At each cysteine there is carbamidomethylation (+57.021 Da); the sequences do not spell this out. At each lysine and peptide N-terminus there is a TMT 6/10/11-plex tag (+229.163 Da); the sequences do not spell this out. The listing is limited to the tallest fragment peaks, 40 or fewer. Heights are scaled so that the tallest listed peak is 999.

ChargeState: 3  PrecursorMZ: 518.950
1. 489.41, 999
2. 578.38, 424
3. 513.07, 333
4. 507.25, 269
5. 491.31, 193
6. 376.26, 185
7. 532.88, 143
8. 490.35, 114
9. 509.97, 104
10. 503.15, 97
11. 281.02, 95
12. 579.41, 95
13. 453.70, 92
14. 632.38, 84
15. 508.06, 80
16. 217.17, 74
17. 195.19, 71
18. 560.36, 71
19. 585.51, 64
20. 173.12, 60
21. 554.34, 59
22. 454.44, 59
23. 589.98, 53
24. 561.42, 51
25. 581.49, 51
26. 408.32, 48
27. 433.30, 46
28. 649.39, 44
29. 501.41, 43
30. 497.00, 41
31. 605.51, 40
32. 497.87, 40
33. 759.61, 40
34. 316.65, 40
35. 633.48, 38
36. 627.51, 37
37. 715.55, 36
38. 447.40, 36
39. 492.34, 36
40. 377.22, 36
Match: FALACNASDK - almost certain
Mods: only the fixed ones | Elemental formula: C62[13C]8H113N15[15N]2O20S | Monoisotopic mass: 1553.8278 Da | Species: Homo sapiens | Precursor neutral mass: 1553.828 Da | Stretches of unproven order: L3-A4, C5-N6
Labelled peaks: 376.26 is y1; 489.41 is b7++; 491.31 is y2; 492.34 is y2 isotope; 513.07 is prec-H2O+++; 532.88 is b8++; 554.34 is y8++; 560.36 is y3-H2O; 578.38 is y3; 579.41 is y3 isotope; 589.98 is y9++; 632.38 is b4; 633.48 is b4 isotope; 649.39 is y4

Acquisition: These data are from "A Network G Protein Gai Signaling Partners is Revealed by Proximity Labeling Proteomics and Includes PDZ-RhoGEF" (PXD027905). The sample under study is from Homo sapiens. Proteins were subjected to digestion with trypsin. The measurements used Orbitrap Fusion as the mass spectrometer and CID for fragmentation. Fragments were measured at unit resolution, so match them within 0.5 m/z.